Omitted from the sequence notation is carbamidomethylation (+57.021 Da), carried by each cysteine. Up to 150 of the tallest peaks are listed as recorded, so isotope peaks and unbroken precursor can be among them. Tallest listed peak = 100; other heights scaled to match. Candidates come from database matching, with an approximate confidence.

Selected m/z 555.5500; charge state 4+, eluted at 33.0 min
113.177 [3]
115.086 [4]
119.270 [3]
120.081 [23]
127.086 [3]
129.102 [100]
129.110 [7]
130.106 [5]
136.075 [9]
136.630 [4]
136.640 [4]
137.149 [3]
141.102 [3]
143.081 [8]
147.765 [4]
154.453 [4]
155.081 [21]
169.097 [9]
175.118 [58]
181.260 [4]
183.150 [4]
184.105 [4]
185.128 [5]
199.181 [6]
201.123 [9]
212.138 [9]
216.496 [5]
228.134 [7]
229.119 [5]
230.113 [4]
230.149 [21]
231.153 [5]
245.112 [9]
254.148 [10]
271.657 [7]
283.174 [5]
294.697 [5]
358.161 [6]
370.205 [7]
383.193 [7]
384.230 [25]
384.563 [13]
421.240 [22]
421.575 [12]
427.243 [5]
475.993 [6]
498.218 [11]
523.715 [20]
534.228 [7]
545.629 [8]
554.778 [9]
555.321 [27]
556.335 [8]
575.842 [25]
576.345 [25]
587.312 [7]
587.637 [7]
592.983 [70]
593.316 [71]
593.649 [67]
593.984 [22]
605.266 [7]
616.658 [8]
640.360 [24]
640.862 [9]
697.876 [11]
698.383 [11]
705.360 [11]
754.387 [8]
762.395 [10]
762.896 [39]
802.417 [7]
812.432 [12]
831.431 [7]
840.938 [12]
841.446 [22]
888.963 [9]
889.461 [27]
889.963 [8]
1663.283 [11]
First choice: TKAAAPGVEDEPLLRENPRR
Match confidence: very likely, 90%
Formula: C94H159N31O31; Calculated mass: 2218.1818 Da; Share of listed intensity explained: 48%; Bonds covered: 9 of 19; Protein match: Ribonucleoside-diphosphate reductase subunit M2 (RRM2, P31350); Location: 60-79; Organism: Homo sapiens
Assigned peaks: [(175.118, "y1"), (212.138, "b2-H2O"), (230.149, "b2"), (231.153, "b2 isotope"), (254.148, "PGV internal"), (271.657, "y4++"), (283.174, "b3-H2O"), (383.193, "PGVE internal"), (384.230, "y9+++"), (384.563, "y9+++ isotope"), (427.243, "y10+++"), (498.218, "PGVED internal"), (575.842, "y9++"), (576.345, "y9++ isotope"), (592.983, "y15+++"), (593.316, "y15+++ isotope"), (593.649, "y15+++ 2nd isotope"), (593.984, "y15+++ 3rd isotope"), (616.658, "y16+++"), (640.360, "y10++"), (640.862, "y10++ isotope"), (697.876, "y11++"), (698.383, "y11++ isotope"), (762.395, "y12++"), (831.431, "y14-H2O++"), (888.963, "y15++")]

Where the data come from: The sample originates from Homo sapiens. The peptides result from digestion with trypsin. For these spectra the fragmentation method was HCD.